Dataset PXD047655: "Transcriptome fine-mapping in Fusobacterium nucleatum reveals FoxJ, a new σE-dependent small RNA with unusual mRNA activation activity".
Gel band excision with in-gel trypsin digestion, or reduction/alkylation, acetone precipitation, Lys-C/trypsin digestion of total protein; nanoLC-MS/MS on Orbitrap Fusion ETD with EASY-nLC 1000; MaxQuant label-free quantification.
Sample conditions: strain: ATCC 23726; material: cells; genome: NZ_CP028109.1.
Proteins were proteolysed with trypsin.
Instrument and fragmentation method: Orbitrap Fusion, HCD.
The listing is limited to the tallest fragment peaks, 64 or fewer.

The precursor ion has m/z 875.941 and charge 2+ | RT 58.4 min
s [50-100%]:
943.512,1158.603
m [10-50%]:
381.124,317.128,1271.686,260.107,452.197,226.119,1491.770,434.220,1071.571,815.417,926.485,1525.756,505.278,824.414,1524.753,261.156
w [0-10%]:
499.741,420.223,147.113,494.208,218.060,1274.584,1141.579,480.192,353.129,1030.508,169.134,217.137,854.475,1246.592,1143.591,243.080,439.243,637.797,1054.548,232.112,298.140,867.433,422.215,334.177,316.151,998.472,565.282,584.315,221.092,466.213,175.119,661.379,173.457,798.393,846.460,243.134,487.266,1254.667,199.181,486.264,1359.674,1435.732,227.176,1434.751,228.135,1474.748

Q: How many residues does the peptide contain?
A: Number of residues: 15.

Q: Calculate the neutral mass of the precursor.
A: The expression (m/z − 1.00728) × 2 evaluates to 1749.867 Da.

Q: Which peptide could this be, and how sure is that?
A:
- VC[Carbamidomethyl]GYLSQPNARPFNK 0.99

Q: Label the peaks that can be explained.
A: [(147.113, "y1"), (261.156, "y2"), (505.278, "y4"), (661.379, "y5"), (846.460, "y7"), (943.512, "y8"), (1071.571, "y9"), (1158.603, "y10"), (1271.686, "y11"), (1434.751, "y12"), (1491.770, "y13"), (260.107, "b2"), (317.128, "b3"), (480.192, "b4"), (1246.592, "b11"), (487.266, "y4-H2O"), (926.485, "y8-NH3"), (1054.548, "y9-NH3"), (1141.579, "y10-NH3"), (1254.667, "y11-NH3"), (1474.748, "y13-NH3"), (232.112, "a2"), (452.197, "a4"), (867.433, "precursor-NH3 2+"), (218.060, "int(C[Carbamidomethyl]G)"), (221.092, "int(GY)"), (226.119, "int(QP)"), (334.177, "int(GYL)"), (381.124, "int(C[Carbamidomethyl]GY)"), (439.243, "int(PNAR)"), (494.208, "int(C[Carbamidomethyl]GYL)")]

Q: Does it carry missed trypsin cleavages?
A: Count: 0.

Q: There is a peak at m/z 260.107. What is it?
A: m/z 260.107 is labelled b2, which refers to the first 2 residues (VC), charge 1+.

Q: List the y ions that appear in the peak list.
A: y1, y2, y4, y5, y7, y8, y9, y10, y11, y12 and y13.

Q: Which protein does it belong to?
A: Anaerobic ribonucleoside-triphosphate reductase (nrdD, D5RA83), residues 701 to 715.